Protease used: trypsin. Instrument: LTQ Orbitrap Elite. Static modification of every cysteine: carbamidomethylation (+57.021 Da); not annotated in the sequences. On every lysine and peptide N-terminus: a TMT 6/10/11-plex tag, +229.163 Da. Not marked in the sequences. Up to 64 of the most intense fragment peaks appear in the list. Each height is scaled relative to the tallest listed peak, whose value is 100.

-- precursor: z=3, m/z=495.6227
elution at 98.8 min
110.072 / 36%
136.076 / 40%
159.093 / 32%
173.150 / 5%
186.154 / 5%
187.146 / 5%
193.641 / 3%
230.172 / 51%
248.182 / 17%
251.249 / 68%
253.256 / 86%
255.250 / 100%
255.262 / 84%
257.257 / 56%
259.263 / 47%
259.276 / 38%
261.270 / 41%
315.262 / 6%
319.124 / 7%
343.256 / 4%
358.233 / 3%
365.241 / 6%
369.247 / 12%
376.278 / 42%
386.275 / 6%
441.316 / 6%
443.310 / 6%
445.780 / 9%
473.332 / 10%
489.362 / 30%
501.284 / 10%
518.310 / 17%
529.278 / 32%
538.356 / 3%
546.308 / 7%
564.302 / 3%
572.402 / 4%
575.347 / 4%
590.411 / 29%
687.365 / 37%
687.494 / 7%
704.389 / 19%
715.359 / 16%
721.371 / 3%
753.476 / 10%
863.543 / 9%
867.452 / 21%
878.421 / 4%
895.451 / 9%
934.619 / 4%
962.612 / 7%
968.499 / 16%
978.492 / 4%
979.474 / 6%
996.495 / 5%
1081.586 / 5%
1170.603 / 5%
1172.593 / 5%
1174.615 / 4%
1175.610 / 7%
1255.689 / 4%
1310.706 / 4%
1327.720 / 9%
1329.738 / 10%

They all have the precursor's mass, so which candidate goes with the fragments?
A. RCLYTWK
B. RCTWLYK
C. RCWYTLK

(C)

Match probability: 99%
Assignments: 136.08: immonium Y; 159.09: immonium W; 193.64: b1²⁺; 230.17: cleaved tag; 376.28: y1; 386.28: b1; 489.36: y2; 518.31: a2; 529.28: b2-NH3; 546.31: b2; 572.40: y3-H2O; 590.41: y3; 704.39: a3; 715.36: b3-NH3; 753.48: y4; 867.45: a4; 878.42: b4-NH3; 895.45: b4; 968.50: a5; 978.49: b5-H2O; 979.47: b5-NH3; 996.50: b5; 1081.59: y6-H2O